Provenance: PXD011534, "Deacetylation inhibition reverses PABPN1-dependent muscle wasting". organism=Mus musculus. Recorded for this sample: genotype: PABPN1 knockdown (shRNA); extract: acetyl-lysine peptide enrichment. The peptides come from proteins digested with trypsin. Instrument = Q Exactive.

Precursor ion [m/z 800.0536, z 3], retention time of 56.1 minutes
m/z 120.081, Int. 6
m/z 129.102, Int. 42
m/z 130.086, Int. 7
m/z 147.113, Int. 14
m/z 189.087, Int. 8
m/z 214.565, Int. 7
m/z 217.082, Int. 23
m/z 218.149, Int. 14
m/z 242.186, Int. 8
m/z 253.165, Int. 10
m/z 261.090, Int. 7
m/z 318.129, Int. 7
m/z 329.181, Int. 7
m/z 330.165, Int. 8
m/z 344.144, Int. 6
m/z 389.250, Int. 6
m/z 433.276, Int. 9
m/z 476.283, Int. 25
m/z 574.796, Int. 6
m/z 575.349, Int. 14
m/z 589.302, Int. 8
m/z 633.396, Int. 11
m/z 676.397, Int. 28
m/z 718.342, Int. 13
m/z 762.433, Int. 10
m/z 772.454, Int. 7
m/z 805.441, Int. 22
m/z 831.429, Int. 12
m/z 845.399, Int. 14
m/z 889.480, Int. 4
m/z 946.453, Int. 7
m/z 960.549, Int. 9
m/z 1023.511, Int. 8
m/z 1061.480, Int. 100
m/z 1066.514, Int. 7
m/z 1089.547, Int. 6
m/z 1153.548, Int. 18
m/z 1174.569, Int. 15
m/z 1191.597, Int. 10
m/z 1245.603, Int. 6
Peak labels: y1 (147.11), y2 (218.15), y3 (389.25), y4 (476.28), y5 (575.35), y6 (676.40), y7 (805.44), y9 (1066.51), y10 (1153.55), b2 (217.08), b3 (330.17), b5 (589.30), b6 (718.34), b7 (831.43), b8 (946.45), b9 (1061.48), b10 (1174.57), b11 (1245.60), y1-H2O (129.10), y1-NH3 (130.09), y10-CH4SO (1089.55), a2 (189.09), LK internal (242.19), ME internal (261.09), IDD internal (344.14)
Top hit: SELKMEIDDLASNM[Oxidation]ETVSK[Carbamyl]AK
Conf.: fairly confident
Could also be: nothing close
Elemental formula: C98H168N26O39S2 | Precursor mass error: -0.6 ppm | Taxon: Mus musculus | Neutral mass: 2397.139 Da